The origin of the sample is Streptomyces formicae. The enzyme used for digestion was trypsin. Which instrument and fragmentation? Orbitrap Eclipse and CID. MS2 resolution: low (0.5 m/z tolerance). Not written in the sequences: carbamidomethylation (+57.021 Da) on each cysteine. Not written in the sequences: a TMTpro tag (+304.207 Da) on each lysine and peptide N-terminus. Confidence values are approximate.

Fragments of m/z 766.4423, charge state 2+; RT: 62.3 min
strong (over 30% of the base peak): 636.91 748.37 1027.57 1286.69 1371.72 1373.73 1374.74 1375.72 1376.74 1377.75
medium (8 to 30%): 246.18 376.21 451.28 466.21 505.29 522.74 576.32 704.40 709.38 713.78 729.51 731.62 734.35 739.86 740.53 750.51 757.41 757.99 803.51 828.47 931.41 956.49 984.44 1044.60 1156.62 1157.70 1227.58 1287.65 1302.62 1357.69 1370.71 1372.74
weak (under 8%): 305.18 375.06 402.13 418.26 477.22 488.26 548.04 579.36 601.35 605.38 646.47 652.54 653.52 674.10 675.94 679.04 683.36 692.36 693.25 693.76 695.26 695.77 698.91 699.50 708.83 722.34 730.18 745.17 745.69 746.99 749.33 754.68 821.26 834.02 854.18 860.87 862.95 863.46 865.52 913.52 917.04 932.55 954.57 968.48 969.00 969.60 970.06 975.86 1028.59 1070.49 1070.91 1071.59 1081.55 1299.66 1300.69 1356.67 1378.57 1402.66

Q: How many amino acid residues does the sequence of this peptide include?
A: A total of 11 residues.

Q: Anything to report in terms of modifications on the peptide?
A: No, none to report.

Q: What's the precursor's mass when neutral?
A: 1530.870 Da, from (m/z − 1.00728) × 2.

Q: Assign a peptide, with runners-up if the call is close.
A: AEAQVQLIEAR, firm

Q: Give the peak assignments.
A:
246.18 → y2
375.06 → y3
376.21 → b1
477.22 → a2
488.26 → y4
505.29 → b2
576.32 → b3
601.35 → y5
704.40 → b4
729.51 → y6
757.41 → precursor-H2O^2
803.51 → b5
828.47 → y7
913.52 → b6-H2O
931.41 → b6
956.49 → y8
1027.57 → y9
1028.59 → y9 M+1
1044.60 → b7
1156.62 → y10
1157.70 → b8
1286.69 → b9
1287.65 → b9 M+1
1357.69 → b10